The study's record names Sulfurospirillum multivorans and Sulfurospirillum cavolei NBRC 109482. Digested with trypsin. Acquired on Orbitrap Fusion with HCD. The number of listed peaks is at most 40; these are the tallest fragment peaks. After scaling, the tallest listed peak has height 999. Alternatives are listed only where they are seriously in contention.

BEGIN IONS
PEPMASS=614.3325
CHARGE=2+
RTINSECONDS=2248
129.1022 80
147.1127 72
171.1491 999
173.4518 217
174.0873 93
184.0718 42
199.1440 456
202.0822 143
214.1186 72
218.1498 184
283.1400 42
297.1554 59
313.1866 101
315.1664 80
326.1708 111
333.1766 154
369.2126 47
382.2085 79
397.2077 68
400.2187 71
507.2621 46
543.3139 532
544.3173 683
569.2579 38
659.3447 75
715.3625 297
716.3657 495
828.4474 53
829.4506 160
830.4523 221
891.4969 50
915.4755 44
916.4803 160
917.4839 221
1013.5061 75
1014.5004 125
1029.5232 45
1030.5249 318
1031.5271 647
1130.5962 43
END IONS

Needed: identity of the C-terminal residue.
Lysine, K.

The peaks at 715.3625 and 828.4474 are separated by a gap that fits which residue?
Measured gap 113.0849 versus residue mass 113.0841: a match to leucine or isoleucine (L/I).

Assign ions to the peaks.
147.11  y1 +K
218.15  y2 +A
333.18  y3 +D
543.31  y5 +PI
715.36  y7 +GD
828.45  y8 +L
915.48  y9 +S
1029.52  y10 +N
199.14  b2 +VV
313.19  b3 +N
400.22  b4 +S
129.10  y1-H2O
315.17  y3-H2O
382.21  b4-H2O
171.15  a2
174.09  NS-CO internal
184.07  NS-H2O internal
202.08  NS internal
214.12  VN internal
326.17  DPI internal
397.21  PIDA internal

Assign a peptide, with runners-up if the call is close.
1) VVNSLGDPIDAK (0.99)

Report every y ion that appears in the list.
y1, y2, y3, y5, y7, y8, y9 and y10.